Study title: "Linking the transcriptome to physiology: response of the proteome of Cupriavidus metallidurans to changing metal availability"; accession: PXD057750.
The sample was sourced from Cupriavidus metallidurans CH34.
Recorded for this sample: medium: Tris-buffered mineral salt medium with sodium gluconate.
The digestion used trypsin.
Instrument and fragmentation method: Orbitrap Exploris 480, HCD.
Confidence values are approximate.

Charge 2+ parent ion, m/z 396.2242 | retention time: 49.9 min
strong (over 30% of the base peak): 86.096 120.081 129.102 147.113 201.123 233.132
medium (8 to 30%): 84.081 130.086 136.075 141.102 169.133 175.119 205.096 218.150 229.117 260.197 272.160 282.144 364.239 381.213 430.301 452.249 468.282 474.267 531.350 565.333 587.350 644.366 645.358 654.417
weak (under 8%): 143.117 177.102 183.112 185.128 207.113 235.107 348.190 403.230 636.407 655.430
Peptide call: FGIAVER
Conf.: 98%
Monoisotopic mass: 790.4337 Da
Intensity explained: 31%
Cleavages seen: 5 of 6
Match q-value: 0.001
Protein's organism: Cupriavidus metallidurans
Neutral mass: 790.434 Da
Order not fixed by the main ion series: V5-E6
Ions assigned: 86.096 = immonium L/I; 120.081 = immonium F; 175.119 = y1; 177.102 = a2; 205.096 = b2; 403.230 = y3; 474.267 = y4; 587.350 = y5; 644.366 = y6